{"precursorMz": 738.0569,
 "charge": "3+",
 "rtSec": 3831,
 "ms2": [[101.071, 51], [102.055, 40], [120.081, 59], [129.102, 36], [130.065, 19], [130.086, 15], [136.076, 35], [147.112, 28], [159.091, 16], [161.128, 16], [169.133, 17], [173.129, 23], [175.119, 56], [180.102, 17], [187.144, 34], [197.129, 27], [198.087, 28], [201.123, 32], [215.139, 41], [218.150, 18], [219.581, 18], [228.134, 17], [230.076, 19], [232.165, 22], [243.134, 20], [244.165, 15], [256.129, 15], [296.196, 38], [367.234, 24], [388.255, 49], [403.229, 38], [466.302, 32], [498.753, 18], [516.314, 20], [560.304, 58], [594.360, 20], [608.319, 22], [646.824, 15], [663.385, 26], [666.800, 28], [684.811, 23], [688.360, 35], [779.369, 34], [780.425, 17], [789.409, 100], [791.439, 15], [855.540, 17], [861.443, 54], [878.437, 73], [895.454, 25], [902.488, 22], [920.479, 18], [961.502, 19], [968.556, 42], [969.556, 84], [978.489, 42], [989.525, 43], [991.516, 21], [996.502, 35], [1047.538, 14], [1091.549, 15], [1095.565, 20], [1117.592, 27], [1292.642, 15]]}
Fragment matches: none made
Rank 1: none found
Measured neutral mass: 2211.149 Da

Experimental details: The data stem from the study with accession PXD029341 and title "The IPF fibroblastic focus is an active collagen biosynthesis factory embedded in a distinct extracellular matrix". The sample under study is from Homo sapiens. The protein sample was treated with trypsin for digestion. Mass spectrometer: Q Exactive HF. Fragmentation method: HCD.